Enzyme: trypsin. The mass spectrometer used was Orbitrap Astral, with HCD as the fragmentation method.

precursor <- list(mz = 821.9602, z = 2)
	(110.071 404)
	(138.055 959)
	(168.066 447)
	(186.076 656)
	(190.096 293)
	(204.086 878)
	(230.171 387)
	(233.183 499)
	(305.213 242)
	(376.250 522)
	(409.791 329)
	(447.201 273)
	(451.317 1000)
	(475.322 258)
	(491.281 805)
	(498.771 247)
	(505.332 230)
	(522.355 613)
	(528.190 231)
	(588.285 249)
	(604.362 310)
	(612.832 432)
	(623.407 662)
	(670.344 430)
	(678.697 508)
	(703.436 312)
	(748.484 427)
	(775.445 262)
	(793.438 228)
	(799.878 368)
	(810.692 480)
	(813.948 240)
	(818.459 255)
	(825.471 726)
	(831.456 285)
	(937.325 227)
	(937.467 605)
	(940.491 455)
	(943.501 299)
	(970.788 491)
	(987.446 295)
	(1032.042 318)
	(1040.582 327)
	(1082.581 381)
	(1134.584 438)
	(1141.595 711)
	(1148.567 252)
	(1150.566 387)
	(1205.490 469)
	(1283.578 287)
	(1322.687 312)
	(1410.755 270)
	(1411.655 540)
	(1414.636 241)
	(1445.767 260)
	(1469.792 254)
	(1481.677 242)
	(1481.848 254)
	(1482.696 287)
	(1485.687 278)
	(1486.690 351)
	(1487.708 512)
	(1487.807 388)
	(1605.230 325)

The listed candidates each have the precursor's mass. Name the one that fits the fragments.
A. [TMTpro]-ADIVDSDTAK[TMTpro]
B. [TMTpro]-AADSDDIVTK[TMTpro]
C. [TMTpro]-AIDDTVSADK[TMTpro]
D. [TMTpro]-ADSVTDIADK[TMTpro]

(A)
How many b and y ions match? 10 for A, 2 for B, 3 for C and 3 for D.

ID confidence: high, 99%
Ion assignments: [(305.213, "whole tag"), (376.250, "b1"), (451.317, "y1"), (491.281, "b2"), (505.332, "y2-NH3"), (522.355, "y2"), (604.362, "b3"), (623.407, "y3"), (703.436, "b4"), (818.459, "b5"), (825.471, "y5"), (940.491, "y6")]